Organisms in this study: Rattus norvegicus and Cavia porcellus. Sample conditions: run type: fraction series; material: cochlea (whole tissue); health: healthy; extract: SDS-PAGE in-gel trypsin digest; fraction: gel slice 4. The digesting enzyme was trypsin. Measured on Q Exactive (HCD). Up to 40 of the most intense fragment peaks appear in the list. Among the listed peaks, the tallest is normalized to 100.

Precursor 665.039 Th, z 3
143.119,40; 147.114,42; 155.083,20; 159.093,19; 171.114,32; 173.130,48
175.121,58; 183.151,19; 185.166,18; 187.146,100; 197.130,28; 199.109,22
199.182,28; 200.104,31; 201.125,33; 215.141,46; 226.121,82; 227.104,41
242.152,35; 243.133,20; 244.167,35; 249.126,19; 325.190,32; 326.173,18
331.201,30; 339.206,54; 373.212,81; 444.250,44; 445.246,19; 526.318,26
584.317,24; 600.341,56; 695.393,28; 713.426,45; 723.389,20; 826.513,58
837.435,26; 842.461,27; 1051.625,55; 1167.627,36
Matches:
1. TLQAGLLEPEVFHLNPSK, very likely
Molecular formula: C91H145N23O27
Calculated mass: 1992.0680 Da
Intensity explained: 32%
Backbone bonds with an ion: 7 of 17
Observed mass: 1992.095 Da
Order taken from the database: T1-L2, Q3-E8, P9-V11, H13-L14, P16-S17
Assignments: {"147.114": "y(1)", "187.146": "a(2)", "197.130": "b(2)-18", "215.141": "b(2)", "242.152": "int(AGL)", "325.190": "b(3)-18", "326.173": "b(3)-17", "331.201": "y(3)", "445.246": "y(4)", "584.317": "y(10)(2+)", "695.393": "y(6)", "723.389": "int(PEVFHL)", "842.461": "y(7)", "1167.627": "y(10)"}